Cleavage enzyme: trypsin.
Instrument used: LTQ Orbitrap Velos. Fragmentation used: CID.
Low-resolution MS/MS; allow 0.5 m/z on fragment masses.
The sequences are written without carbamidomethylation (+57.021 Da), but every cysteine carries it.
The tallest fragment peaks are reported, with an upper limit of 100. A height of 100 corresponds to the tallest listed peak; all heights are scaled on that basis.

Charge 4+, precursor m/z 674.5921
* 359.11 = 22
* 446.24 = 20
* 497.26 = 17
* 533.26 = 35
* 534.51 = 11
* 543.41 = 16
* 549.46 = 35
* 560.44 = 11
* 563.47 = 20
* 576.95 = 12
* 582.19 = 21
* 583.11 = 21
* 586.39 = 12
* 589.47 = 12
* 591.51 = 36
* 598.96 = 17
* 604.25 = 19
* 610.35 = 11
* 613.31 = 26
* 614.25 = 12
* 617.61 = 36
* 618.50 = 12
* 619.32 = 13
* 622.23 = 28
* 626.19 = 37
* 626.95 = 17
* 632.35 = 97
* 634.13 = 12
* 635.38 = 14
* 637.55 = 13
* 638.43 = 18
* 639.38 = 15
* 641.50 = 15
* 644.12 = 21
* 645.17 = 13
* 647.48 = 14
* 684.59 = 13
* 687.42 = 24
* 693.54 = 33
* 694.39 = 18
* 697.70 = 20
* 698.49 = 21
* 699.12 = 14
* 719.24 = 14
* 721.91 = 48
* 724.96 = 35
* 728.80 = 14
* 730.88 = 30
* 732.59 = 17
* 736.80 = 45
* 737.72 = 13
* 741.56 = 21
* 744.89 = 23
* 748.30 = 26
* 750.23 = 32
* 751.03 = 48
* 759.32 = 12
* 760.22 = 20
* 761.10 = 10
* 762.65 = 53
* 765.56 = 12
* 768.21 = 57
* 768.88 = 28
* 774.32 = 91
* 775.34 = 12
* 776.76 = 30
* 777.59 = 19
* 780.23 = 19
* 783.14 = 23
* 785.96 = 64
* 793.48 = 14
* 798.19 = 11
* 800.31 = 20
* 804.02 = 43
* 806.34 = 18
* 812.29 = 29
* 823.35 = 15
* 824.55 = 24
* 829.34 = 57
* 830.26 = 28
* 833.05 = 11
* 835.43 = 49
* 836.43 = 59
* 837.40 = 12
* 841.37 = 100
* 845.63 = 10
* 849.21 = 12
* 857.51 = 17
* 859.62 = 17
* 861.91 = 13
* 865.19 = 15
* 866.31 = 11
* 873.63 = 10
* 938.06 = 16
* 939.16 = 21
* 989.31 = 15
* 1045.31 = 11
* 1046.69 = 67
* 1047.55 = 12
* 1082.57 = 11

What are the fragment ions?
359.11 [y3] | 446.24 [y4] | 533.26 [y5] | 604.25 [y6] | 719.24 [y7] | 750.23 [y14++] | 785.96 [y15++] | 736.80 [y20+++] | 563.47 [b10++] | 598.96 [b11++] | 783.14 [b14++] | 989.31 [b18++] | 1046.69 [b19++] | 721.91 [b20+++] | 841.37 [y23+++ or b24+++]

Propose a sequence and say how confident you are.
SSSILLNHCIALVRPEDADASSPSR [secure, 99%]

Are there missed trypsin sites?
It has none.

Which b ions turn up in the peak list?
b10, b11, b14, b18, b19 and b20.